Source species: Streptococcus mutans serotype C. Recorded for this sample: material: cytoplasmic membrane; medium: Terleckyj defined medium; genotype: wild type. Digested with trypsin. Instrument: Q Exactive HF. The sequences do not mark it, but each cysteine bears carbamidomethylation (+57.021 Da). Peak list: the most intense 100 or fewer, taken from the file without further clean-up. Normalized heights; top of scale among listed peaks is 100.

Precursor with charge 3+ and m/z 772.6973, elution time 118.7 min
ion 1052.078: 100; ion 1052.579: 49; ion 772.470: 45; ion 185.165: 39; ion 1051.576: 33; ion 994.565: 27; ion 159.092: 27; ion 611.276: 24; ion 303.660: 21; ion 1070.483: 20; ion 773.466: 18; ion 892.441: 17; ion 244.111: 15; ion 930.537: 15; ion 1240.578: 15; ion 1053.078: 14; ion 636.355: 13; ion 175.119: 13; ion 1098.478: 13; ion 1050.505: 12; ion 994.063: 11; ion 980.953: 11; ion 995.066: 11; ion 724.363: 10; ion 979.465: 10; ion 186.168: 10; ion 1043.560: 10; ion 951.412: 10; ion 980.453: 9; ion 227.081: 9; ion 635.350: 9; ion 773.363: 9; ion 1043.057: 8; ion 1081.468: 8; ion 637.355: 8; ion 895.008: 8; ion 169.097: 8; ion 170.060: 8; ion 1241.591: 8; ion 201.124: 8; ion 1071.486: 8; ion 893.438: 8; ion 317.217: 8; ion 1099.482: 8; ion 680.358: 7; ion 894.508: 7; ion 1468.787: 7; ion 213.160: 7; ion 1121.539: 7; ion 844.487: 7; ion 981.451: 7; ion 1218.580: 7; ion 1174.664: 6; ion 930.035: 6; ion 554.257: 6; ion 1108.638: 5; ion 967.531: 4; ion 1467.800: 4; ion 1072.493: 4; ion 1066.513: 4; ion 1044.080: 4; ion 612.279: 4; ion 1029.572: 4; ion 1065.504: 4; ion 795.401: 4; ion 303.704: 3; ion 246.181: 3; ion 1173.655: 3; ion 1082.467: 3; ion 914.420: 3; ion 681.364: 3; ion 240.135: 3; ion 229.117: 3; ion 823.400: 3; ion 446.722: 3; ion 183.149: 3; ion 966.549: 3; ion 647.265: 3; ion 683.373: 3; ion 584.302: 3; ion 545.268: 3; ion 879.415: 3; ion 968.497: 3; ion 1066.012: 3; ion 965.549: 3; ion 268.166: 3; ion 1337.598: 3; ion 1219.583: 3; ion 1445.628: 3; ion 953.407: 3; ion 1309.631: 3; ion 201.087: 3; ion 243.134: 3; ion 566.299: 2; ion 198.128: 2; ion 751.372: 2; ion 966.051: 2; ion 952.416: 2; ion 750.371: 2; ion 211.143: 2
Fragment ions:
ion	m/z
y2 +VK	246.181
y3 +A	317.217
y6 +SFE	680.358
y7 +D	795.401
y8 +P	892.441
y8 2+	446.722
y9 +S	979.465
y10 +A	1050.505
y11 +A	1121.539
y12 +P	1218.580
y17 2+	879.415
y19 2+ +SD	980.453
y21 2+ +GI	1065.504
b2 +WG	244.111
b9	951.412
b10 +F	1098.478
b13 +PAA	1337.598
a10	1070.483
internal PAA	240.135
internal PDSFEA	647.265
Imm-W	159.092
y6 iso1	681.364
y8 iso1	893.438
b9 iso1	952.416
y19 2+ iso1	980.953
y19 2+ iso2	981.451
y21 2+ iso1	1066.012
y21 2+ iso2	1066.513
a10 iso1	1071.486
a10 iso2	1072.493
b10 iso1	1099.482
y12 iso1	1219.583
Top hit: WGISDIEAGFPAASPDSFEAVK + a sodium ion in place of a proton (+21.982 Da) (site open)
Estimated probability: 90%
Source protein: 2-isopropylmalate synthase (leuA, A0AAX1K392) | Measured neutral mass: 2315.070 Da